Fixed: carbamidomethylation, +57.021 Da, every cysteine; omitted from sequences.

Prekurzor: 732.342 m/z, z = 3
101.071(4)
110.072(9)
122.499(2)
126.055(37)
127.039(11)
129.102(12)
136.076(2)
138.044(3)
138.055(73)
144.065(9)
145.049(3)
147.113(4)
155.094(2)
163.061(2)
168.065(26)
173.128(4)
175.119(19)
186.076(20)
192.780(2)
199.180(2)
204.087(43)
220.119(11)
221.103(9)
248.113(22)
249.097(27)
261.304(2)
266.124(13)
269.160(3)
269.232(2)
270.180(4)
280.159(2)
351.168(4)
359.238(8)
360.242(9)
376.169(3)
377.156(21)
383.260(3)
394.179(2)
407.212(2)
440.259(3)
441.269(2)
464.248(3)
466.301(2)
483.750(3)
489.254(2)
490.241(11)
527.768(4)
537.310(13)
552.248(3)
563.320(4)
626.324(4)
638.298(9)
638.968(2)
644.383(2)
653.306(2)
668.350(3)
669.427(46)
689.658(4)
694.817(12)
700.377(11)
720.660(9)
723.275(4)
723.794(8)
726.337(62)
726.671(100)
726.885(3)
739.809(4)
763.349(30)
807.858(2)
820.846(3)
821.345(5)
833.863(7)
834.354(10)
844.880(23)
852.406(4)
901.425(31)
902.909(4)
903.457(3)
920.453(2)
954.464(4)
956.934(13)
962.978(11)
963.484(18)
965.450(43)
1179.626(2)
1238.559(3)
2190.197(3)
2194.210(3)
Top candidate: QHQLYHCQRDEYPPPAR
Estimated probability: 99%
Intensity explained: 50% | Taxon: Homo sapiens | Observed mass: 2194.004 Da | Stretches of unproven order: C7-E11, P14-A16
Fragment matches:
m/z 101.071: a1
m/z 110.072: H immonium
m/z 136.076: Y immonium
m/z 175.119: y1
m/z 248.113: b2-H2O
m/z 249.097: b2-NH3
m/z 266.124: b2
m/z 269.160: y5++
m/z 376.169: b3-H2O
m/z 377.156: b3-NH3
m/z 394.179: b3
m/z 440.259: y4
m/z 489.254: b4-H2O
m/z 490.241: b4-NH3
m/z 537.310: y5
m/z 653.306: b5-NH3
m/z 689.658: y16+++
m/z 694.817: y11++
m/z 700.377: y6
m/z 726.337: p-H2O+++
m/z 726.671: p-NH3+++
m/z 739.809: b11-NH3++
m/z 763.349: y12++
m/z 820.846: b12-H2O++
m/z 821.345: b12-NH3++
m/z 844.880: y13++
m/z 901.425: y14++
m/z 956.934: y15-NH3++
m/z 965.450: y15++

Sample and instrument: The sample was obtained from Homo sapiens. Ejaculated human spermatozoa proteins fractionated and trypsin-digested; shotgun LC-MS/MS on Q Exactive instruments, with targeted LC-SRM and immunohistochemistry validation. Sample conditions: material: ejaculated spermatozoa. Protease for the digest: trypsin. Precursors were fragmented using HCD.